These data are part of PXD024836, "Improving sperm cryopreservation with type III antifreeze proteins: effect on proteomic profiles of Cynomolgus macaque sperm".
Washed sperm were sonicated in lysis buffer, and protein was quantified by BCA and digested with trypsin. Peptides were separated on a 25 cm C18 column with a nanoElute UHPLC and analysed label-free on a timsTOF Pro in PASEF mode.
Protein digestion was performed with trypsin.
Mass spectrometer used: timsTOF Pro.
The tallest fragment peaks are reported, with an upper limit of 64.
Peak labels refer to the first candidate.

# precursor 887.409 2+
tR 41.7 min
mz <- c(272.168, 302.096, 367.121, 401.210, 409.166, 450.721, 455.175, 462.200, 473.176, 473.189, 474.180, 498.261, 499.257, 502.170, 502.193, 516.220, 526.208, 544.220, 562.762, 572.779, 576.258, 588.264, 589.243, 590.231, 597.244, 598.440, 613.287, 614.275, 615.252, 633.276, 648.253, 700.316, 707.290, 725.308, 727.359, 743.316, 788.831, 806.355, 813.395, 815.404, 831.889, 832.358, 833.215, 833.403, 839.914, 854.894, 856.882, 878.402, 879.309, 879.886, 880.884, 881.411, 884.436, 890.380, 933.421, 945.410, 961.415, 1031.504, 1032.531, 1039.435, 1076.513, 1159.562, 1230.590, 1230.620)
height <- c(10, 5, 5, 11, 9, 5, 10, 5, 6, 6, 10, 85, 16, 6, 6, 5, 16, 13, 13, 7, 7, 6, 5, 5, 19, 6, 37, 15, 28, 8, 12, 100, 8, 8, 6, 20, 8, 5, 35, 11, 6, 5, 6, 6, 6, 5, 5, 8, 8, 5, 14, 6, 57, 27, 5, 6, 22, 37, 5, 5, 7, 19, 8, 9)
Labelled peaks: y2 at 272.168; y3 at 401.210; y4 at 498.261; y5 at 613.287; y6 at 700.316; y7 at 813.395; y8 at 884.436; y9 at 1031.504; y10 at 1159.562; y11 at 1230.590; b4 at 473.189; b5 at 544.220; b6 at 615.252; b7 at 743.316; b8 at 890.380; b9 at 961.415; b4-18 at 455.175; b5-18 at 526.208; b6-18 at 597.244; b7-18 at 725.308; a5 at 516.220; a9 at 933.421; p-18^2 at 878.402; internal DDA at 302.096
Proposed peptide: EIDDAAQFAISDPEPR
Confidence: 0.99
PTMs: none; Cleavages seen: 11 of 15; Measured neutral mass: 1772.803 Da